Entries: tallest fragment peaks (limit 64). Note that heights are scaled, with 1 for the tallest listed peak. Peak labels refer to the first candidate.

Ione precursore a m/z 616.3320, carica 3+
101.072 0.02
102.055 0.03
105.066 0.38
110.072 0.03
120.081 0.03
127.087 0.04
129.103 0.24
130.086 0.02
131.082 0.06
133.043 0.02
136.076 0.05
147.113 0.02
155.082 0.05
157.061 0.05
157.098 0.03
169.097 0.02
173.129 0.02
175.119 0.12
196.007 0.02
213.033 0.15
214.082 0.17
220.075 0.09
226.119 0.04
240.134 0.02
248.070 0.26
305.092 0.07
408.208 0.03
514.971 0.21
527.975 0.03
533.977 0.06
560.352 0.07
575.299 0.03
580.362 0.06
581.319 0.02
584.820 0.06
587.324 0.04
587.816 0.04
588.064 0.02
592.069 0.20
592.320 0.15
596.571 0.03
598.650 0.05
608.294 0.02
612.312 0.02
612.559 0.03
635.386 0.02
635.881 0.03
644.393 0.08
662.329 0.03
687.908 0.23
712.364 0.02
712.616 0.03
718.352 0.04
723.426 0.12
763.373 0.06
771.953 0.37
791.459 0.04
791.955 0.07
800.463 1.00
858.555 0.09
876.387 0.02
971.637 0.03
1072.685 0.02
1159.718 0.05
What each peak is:
m/z 175.12: y(1) +R
m/z 560.35: y(5)
m/z 858.56: y(8) +GLK
m/z 971.64: y(9) +L
m/z 1072.69: y(10) +T
m/z 1159.72: y(11) +S
m/z 580.36: y(11)²⁺
m/z 644.39: y(12)²⁺ +Q
m/z 687.91: y(13)²⁺ +S
m/z 723.43: y(14)²⁺ +A
m/z 771.95: y(15)²⁺ +P
m/z 514.97: y(15)³⁺
m/z 800.46: y(16)²⁺ +G
m/z 533.98: y(16)³⁺
m/z 587.32: y(17)³⁺ +C(cam)
m/z 248.07: b(2) +SC(cam)
m/z 305.09: b(3) +G
m/z 635.39: y(12)-H2O²⁺
m/z 635.88: y(12)-NH3²⁺
m/z 791.46: y(16)-H2O²⁺
m/z 791.96: y(16)-NH3²⁺
m/z 220.08: a(2)
m/z 127.09: int. GP-CO
m/z 155.08: int. GP
m/z 169.10: int. PA
m/z 226.12: int. GPA
m/z 101.07: Q immonium
m/z 133.04: C(cam) immonium
Rank 1: SC(cam)GPASQSTLGLKGSLKR
P(correct): 0.99
Modifications: carbamidomethylation on C2 | Formula: C76H135N25O26S | Calculated monoisotopic mass: 1845.9731 Da | Protein match: Nucleolar and spindle-associated protein 1 (NUSAP1, Q9BXS6) | Protein positions: 255-272 | Taxon: Homo sapiens | Order not shown by the fragments: G11-K13, G14-K17

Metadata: Sample: Homo sapiens. Recorded for this sample: strain: K562; material: cytoplasmic fraction; extract: total protein; method: nanoLC-MS/MS Q Exactive Plus, data-dependent; fraction: unfractionated. The protease used was trypsin. Fragmentation method: HCD.